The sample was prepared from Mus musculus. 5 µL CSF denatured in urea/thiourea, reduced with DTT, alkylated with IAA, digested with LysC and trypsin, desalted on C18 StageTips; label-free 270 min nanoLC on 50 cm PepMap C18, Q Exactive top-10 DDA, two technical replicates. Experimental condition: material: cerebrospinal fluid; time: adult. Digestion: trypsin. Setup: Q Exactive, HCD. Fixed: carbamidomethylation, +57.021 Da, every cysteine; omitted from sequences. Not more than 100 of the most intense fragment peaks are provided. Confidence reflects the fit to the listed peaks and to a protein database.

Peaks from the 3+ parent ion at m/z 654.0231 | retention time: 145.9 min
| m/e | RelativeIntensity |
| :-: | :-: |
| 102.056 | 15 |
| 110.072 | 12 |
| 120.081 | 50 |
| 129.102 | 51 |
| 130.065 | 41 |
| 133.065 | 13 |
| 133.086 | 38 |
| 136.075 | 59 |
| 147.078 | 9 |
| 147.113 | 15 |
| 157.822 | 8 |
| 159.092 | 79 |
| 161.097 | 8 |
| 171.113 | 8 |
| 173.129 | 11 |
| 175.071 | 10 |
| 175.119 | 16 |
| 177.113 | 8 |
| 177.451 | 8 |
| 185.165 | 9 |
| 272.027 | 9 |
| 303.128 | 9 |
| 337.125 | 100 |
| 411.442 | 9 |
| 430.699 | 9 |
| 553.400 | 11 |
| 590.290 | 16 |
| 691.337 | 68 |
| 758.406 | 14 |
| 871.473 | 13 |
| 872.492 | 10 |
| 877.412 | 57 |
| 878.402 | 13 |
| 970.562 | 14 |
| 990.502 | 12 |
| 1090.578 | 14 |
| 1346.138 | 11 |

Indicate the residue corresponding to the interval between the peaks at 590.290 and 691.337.
The match is threonine (T): gap 101.047, residue mass 101.048.

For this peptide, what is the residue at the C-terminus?
Arginine, R.

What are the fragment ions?
ion	m/z
imm E	102.06
a2	147.08
imm W	159.09
b2	175.07
y1	175.12
b4	303.13
y7-NH3 2+	430.70
y5	590.29
y6	691.34
b8	758.41
y7	877.41
b10	970.56
y8	990.50

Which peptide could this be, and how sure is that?
SSAGLDKVIVLWTANTER (99%)

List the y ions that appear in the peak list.
y1, y5, y6, y7 and y8.